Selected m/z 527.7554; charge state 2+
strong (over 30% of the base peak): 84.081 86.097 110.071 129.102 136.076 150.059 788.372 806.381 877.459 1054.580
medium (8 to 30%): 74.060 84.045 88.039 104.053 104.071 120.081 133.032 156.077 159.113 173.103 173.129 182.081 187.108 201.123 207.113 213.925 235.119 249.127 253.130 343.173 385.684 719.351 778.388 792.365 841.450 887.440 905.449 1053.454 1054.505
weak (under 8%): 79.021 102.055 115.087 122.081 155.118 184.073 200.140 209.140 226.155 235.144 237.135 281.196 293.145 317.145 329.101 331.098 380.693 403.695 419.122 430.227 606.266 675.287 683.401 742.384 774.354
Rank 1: LSM[Oxidation]RNTSVM
ID confidence: 99%
Formula: C41H75N13O15S2 | Calculated mass: 1053.4947 Da | Mass error: +1.5 ppm | Cleavages seen: 4 of 8 | Neutral mass: 1053.496 Da
Labelled peaks: 74.060 imm(T), 86.097 imm(L/I), 104.053 imm(M), 150.059 y_1, 173.129 a_2, 201.123 b_2, 249.127 y_2, 403.695 b_7++, 719.351 b_6, 742.384 b_7-CH4SO, 778.388 a_7, 788.372 b_7-H2O, 806.381 b_7, 841.450 b_8-CH4SO, 877.459 a_8, 887.440 b_8-H2O, 905.449 b_8, 1054.505 precursor

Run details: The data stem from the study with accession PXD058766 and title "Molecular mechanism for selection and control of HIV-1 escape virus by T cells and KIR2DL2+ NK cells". Species listed for the study: Homo sapiens and Human immunodeficiency virus 1. Sample conditions: strain: CD4.221-C*12:02; material: B lymphoblastoid cells; treatment: HIV-1 NL4-3 PolV472A infection; genotype: virus Pol V472A mutant; time: 3 days post infection; extract: HLA class I peptides (W6/32 immunoprecipitation); fraction: odd fraction pool. The samples were not digested with a protease. Data were collected on Q Exactive HF.